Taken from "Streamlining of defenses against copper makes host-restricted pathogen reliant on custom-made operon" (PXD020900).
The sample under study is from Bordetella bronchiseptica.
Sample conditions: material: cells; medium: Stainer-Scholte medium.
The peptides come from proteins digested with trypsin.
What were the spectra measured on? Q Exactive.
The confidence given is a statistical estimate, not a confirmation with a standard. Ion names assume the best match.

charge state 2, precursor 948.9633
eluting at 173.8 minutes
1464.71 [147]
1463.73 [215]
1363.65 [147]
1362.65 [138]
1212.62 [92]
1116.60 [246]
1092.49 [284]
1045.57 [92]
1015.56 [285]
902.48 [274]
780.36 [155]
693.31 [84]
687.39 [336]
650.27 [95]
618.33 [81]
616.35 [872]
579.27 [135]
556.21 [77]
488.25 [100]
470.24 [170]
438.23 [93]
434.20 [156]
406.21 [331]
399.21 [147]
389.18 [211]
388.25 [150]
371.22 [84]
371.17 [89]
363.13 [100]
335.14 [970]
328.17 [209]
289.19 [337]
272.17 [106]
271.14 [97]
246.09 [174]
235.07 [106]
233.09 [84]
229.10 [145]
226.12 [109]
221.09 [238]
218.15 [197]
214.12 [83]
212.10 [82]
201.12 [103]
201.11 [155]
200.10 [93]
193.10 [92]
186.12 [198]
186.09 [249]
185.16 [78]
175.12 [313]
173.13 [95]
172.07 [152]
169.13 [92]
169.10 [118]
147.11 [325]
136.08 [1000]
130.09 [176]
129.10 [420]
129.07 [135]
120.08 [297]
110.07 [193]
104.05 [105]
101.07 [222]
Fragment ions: Imm-Q 101.07 | Imm-M 104.05 | y1-H2O 129.10 | y1-NH3 130.09 | Imm-Y 136.08 | y1 147.11 | int(AP) 169.10 | int(GN) 172.07 | int(NV-CO) 186.12 | a2 193.10 | int(QA) 200.10 | int(PM-CO) 201.11 | y2-NH3 201.12 | int(NV) 214.12 | y2 218.15 | b2 221.09 | int(PM) 229.10 | int(GNV) 271.14 | y3 289.19 | int(PMV) 328.17 | b3 335.14 | y4 388.25 | int(APMV) 399.21 | a4 406.21 | b4 434.20 | int(PMVAA) 470.24 | y6 616.35 | b6 650.27 | y7 687.39 | y9 902.48 | y10 1015.56 | y11 1116.60 | y14 1463.73
Candidates, best first: {"YGNVTDMTLSQAPMVAAK": "99%"}
Modified residues: none
Formula: C81H133N21O27S2
Theoretical neutral mass: 1895.9121 Da
Bond coverage: 13 of 17
Protein: NMT1/THI5-like protein (L490_0930, A0ABR4RGM3)
Precursor neutral mass: 1895.912 Da
Residues the ladder does not order: Y1-G2, T5-D6, S10-Q11, P13-M14